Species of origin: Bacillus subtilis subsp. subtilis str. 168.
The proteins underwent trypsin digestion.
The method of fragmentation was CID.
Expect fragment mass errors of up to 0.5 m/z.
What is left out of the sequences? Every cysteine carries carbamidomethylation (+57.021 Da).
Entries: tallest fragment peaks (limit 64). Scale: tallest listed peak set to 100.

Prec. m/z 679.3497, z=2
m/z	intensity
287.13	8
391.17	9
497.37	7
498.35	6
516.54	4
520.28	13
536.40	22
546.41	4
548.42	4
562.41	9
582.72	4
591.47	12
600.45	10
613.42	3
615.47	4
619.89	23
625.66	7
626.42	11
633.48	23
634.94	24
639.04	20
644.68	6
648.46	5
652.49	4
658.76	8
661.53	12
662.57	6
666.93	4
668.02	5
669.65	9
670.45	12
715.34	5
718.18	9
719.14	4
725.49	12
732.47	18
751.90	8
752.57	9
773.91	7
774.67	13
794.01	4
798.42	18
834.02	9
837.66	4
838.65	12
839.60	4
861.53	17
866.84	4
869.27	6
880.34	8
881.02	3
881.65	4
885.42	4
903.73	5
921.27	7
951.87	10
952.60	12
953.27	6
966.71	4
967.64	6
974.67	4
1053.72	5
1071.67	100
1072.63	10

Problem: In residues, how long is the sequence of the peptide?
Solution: The peptide is 12 residues long.

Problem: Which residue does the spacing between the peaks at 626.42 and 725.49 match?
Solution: The residue mass of valine (V) is 99.07, which matches the gap of 99.07.

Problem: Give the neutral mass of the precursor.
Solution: 1356.685 Da, from (m/z − 1.00728) × 2.

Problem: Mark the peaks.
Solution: 391.17 = y3 +RDT | 520.28 = y4 +E | 633.48 = y5 +I | 732.47 = y6 +V | 861.53 = y7 +E | 974.67 = y8 +L | 1071.67 = y9 +P | 536.40 = y9(2+) | 600.45 = y10(2+) +Q | 287.13 = b3 +TGQ | 497.37 = b5 +PL | 626.42 = b6 +E | 725.49 = b7 +V | 838.65 = b8 +I | 967.64 = b9 +E | 562.41 = b10(2+) +R | 615.47 = y5-H2O | 1053.72 = y9-H2O | 619.89 = b11(2+) or y11-H2O(2+) | 670.45 = precursor-H2O(2+) | 839.60 = b8 iso1 | 1072.63 = y9 iso1

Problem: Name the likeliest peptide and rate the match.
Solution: TGQPLEVIERDT (99%)